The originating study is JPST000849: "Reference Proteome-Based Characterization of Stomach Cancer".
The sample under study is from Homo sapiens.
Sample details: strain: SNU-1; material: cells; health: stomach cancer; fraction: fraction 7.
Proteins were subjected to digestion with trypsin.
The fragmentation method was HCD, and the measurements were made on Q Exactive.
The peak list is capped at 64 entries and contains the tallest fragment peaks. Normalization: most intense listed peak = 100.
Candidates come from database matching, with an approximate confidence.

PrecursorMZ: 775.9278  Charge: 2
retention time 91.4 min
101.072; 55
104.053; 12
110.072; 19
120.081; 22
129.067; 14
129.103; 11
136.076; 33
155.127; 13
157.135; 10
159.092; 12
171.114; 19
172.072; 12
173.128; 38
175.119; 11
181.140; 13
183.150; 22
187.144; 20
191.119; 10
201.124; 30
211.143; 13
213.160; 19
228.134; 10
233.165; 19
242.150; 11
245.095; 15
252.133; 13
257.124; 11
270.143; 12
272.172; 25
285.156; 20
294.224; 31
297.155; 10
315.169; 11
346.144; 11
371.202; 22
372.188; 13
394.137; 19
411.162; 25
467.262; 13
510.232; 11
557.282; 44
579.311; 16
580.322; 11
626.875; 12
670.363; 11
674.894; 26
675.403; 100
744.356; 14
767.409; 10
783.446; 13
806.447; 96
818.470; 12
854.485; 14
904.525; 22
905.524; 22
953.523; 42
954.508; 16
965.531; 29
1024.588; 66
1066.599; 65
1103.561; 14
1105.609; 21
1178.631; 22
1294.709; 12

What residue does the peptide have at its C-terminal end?
Residue: lysine (K).

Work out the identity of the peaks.
y1 155.127, y3 371.202, y4 557.282, y5 670.363, y6 783.446, y7 854.485, y9 1024.588, y12 1294.709, b2 129.067, b3 257.124, b5-NH3 411.162, b6-NH3 510.232, a2 101.072, prec-NH3 2+ 767.409, internal GLA 242.150, imm W 159.092

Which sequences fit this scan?
AGQGNVGLALLWSEK(+8.01)
Match confidence: 99%

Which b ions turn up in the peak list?
b2 and b3.